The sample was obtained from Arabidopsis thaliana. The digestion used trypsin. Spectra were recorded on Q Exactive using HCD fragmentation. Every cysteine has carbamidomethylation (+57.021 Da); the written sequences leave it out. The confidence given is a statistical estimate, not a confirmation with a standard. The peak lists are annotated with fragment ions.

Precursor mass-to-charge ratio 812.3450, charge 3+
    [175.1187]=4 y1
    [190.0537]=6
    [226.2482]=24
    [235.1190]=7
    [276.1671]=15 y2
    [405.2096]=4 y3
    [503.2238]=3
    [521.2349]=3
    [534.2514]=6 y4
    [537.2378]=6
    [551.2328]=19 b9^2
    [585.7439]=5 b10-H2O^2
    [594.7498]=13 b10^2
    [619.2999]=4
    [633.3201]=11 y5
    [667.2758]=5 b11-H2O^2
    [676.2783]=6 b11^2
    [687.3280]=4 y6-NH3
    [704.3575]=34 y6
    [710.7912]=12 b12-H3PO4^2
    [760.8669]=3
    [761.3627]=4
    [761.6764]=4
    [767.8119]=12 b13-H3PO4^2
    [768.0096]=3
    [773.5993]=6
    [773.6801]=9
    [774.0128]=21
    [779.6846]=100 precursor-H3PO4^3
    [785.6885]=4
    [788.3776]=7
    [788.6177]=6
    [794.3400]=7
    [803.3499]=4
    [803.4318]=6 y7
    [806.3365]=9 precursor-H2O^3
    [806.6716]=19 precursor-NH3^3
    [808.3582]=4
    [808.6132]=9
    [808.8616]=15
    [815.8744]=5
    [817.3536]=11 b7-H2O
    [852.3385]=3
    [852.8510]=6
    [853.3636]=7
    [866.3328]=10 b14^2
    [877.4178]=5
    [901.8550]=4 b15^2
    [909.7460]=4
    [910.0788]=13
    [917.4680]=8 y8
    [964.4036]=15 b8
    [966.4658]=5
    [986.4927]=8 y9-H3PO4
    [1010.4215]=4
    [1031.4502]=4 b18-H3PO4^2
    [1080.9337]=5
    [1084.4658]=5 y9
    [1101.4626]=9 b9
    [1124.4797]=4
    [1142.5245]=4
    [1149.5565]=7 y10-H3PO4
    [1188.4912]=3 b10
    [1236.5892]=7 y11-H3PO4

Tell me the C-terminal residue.
R = arginine.

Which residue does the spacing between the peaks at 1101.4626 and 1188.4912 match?
The gap amounts to 87.0286; the matching residue is serine (S) at residue mass 87.0320.

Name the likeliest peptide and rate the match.
1. GSEEERFEHSYS[Phospho]NVAVEETR (confidence 99%)

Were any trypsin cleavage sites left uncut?
The number of missed sites is 1: after R6.

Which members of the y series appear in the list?
y1, y2, y3, y4, y5, y6, y7, y8 and y9.

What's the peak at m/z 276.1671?
The ion observed at m/z 276.1671 is y2. It represents the last 2 residues (TR), charge 1+.

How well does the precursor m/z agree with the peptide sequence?
The calculated m/z equals 812.3431; accordingly, the error equals +2.4 ppm.